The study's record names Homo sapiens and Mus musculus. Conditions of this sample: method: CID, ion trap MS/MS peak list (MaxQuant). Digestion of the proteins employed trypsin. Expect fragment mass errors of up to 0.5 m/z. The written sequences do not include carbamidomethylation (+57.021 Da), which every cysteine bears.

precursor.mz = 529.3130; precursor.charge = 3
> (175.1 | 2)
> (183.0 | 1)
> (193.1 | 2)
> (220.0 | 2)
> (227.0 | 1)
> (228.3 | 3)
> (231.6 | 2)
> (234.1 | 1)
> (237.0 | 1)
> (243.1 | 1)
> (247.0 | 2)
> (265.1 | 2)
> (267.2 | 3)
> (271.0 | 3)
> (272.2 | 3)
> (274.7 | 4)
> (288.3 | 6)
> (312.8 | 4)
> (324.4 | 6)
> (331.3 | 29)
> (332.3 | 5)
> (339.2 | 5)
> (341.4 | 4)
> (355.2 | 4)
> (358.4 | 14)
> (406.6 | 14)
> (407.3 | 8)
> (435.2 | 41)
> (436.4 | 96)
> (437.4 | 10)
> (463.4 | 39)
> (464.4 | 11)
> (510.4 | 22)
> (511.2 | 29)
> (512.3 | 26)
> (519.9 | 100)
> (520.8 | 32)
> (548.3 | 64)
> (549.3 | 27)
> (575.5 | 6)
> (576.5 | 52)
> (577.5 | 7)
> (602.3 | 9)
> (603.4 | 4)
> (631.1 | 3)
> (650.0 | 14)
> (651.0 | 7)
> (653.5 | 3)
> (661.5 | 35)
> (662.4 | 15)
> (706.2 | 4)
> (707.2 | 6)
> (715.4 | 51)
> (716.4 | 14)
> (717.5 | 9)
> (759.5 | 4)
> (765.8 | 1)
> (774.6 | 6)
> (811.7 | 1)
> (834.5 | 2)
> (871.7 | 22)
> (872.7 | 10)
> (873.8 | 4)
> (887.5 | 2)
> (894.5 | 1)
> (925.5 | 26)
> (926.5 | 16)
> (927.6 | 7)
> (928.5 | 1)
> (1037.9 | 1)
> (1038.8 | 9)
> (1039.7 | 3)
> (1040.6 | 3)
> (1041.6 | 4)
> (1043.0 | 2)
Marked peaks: 175.1 is y1 +R, 288.3 is y2 +L, 435.2 is y3 +F, 548.3 is y4 +I, 274.7 is y4²⁺, 661.5 is y5 +I, 331.3 is y5²⁺, 774.6 is y6 +L, 871.7 is y7 +P, 436.4 is y7²⁺, 602.3 is b4, 715.4 is b5 +L, 358.4 is b5²⁺, 406.6 is b6²⁺ +P, 925.5 is b7 +L, 463.4 is b7²⁺, 519.9 is b8²⁺ +I, 576.5 is b9²⁺ +I, 650.0 is b10²⁺ +F, 549.3 is y4 M+1, 603.4 is b4 M+1, 662.4 is y5 M+1, 716.4 is b5 M+1, 872.7 is y7 M+1, 926.5 is b7 M+1
Leading candidate: [Carbamyl]-LRECLPLIIFLR (likely, 75%); or other (long shot, 25%)
Observed mass: 1584.917 Da